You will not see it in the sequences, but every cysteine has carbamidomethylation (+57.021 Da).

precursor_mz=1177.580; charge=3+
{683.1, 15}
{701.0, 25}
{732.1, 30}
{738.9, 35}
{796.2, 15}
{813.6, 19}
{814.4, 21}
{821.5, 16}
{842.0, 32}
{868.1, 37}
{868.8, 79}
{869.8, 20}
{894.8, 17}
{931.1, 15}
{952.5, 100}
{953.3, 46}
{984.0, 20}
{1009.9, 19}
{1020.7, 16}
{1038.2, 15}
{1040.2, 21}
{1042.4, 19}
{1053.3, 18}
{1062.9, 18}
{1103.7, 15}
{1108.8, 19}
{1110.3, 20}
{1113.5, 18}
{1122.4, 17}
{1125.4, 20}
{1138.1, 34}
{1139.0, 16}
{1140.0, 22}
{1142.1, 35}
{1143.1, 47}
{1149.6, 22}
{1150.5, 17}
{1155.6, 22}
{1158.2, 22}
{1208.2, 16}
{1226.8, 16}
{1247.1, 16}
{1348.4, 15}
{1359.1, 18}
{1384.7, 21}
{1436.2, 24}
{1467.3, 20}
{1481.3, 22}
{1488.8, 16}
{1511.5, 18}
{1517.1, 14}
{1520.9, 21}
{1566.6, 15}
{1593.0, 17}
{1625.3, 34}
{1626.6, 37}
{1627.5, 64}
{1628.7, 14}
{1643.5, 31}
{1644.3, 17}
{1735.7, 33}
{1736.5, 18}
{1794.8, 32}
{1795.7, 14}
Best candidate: HLDTEVNEVYISLLPAPPDPEEEEEIARVEP with an M+1 precursor, probability 0.35
Fragment ions: 952.5 is y17(2+) | 868.8 is y15(2+) | 1626.6 is b14 | 1735.7 is y15 | 1794.8 is b16 | 1643.5 is b29(2+) | 701.0 is b12(2+) | 1108.8 is y20(2+) | 1062.9 is b28(3+) | 1359.1 is b24(2+) | 1247.1 is y22(2+) | 796.2 is y7-17 | 1795.7 is b16 M+1

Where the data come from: The digest was prepared with trypsin. Fragmentation = CID. Expect fragment mass errors of up to 0.5 m/z.